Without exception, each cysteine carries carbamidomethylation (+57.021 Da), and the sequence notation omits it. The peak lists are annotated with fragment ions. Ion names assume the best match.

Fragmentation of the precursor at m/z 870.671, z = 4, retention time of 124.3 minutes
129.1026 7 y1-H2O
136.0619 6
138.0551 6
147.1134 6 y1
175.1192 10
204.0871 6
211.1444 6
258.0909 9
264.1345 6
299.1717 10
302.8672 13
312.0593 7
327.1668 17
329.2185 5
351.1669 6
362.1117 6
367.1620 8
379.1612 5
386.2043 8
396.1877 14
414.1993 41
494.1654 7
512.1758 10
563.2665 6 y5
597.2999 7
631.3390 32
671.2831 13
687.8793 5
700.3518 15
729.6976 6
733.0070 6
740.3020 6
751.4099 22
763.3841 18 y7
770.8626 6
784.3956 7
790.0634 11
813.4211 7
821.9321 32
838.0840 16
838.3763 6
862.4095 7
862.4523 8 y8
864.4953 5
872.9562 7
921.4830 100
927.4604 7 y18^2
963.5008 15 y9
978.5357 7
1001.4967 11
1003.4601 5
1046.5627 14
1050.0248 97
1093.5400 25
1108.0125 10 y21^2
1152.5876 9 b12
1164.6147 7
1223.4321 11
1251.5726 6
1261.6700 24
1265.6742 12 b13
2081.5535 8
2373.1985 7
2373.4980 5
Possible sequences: {"AALPLAAEETANLPPS[+79.9663]PPPSPASEQTVTVEEASK": "uncertain"}

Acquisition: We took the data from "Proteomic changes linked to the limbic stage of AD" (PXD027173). The sample was prepared from Homo sapiens. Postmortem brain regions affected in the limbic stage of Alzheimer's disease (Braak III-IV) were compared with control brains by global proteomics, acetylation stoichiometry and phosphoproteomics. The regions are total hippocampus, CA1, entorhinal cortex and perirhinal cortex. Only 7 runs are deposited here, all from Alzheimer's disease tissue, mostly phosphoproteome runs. The sample: material: brain tissue, entorhinal cortex; clinical group: Alzheimer's disease (Braak stage III-IV); extract: Fe(III)-IMAC phosphopeptide enrichment. Digestion was done with trypsin. Measured on Q Exactive HF (HCD).